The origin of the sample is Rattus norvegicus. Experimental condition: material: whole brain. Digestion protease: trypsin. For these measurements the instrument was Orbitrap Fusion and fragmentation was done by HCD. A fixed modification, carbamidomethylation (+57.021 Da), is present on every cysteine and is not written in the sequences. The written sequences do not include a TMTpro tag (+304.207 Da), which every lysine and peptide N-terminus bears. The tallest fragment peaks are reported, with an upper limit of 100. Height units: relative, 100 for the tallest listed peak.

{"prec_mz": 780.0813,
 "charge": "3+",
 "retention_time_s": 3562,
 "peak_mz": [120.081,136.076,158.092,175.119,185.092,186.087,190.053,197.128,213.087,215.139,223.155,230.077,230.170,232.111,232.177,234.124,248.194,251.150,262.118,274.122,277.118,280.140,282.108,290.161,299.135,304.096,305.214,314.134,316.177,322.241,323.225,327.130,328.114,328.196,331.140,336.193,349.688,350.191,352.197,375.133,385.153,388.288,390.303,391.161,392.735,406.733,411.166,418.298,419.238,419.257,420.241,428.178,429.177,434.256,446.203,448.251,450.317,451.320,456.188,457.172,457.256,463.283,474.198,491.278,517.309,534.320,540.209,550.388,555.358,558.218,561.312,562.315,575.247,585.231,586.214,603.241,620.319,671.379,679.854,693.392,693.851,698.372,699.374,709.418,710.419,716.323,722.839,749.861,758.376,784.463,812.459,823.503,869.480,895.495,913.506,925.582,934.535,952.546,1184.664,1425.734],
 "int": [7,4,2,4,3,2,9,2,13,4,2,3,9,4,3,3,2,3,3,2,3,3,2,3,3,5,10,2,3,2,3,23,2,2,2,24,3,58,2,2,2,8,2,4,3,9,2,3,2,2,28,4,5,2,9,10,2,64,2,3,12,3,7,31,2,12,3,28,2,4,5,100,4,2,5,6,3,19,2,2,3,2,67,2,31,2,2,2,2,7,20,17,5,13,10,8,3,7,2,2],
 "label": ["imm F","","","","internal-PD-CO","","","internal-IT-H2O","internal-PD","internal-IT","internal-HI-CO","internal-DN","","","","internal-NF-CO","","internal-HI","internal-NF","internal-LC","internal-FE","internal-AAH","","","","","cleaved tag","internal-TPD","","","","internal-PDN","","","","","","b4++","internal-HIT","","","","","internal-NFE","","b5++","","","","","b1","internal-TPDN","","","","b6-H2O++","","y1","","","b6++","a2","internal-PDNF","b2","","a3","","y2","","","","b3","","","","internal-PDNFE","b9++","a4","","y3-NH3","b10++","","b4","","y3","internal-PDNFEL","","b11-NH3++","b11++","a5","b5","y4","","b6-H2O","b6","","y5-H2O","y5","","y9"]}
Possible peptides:
- DAAHITPDNFELCVK [confident]
Mods: only the fixed ones
Calculated mass: 2337.2284 Da
Explained intensity: 78%
Cleavages seen: 12 of 14
Neutral mass: 2337.222 Da